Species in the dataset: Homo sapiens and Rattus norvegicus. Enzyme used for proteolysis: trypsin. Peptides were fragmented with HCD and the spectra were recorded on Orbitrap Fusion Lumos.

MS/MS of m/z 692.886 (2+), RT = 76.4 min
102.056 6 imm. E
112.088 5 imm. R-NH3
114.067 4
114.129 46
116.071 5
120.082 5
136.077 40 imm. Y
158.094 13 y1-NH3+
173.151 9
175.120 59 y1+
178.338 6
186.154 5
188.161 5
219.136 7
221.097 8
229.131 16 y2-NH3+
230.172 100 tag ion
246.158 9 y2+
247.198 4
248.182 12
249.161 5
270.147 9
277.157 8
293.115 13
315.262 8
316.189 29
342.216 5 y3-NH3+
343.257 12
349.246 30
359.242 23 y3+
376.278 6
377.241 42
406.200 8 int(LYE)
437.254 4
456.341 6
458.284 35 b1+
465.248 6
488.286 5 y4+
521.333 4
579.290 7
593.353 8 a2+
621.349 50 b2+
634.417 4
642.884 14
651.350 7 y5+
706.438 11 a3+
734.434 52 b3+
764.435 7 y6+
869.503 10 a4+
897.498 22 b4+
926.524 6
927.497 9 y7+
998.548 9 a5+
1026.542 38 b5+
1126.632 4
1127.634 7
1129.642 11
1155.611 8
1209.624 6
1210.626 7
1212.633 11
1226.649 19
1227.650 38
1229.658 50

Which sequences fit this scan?
[TMT6plex]-K[Succinyl]YLYEIAR
Assignment confidence: 90%

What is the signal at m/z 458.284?
The peak at m/z 458.284 is assigned to b1+, which represents the first residue (K), charge 1+.

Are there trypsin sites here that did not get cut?
None present.

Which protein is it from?
Albumin (ALB, P02768, Homo sapiens), residues 161 to 168 (shared; other genes: 1).

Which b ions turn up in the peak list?
b1, b2, b3, b4 and b5.